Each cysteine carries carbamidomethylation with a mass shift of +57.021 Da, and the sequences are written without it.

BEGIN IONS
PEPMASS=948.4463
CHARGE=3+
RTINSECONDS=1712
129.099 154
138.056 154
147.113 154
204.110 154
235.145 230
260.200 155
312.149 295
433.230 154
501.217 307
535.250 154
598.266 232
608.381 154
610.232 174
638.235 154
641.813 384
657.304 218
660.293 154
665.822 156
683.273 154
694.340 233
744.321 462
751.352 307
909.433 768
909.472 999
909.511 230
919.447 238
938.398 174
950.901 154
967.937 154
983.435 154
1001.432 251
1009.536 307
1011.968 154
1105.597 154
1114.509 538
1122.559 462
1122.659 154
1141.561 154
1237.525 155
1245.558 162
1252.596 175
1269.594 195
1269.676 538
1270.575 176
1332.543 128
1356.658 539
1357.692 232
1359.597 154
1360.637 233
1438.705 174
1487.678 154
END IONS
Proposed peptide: VYEHQSEQLMNQSFNVSQTDFAIK
Estimated probability: 0.90
Mods: none; Error: -2.2 ppm; Explained intensity: 41%; Bond coverage: 11 of 23; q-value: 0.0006; Observed mass: 2842.317 Da
Ions assigned:
m/z 909.472: y8
m/z 1356.658: y12
m/z 1114.509: b9
m/z 744.321: b6
m/z 1122.559: y10
m/z 501.217: b8++
m/z 1001.432: b8
m/z 235.145: a2
m/z 657.304: b5
m/z 1252.596: y11-NH3
m/z 1245.558: b10
m/z 260.200: y2
m/z 147.113: y1
m/z 967.937: b16++
m/z 983.435: b8-H2O
m/z 1359.597: b11
m/z 1487.678: b12

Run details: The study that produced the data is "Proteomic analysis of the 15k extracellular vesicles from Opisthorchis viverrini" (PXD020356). The sample was prepared from Opisthorchis viverrini. Enzyme used for proteolysis: trypsin. These spectra were measured on TripleTOF 6600.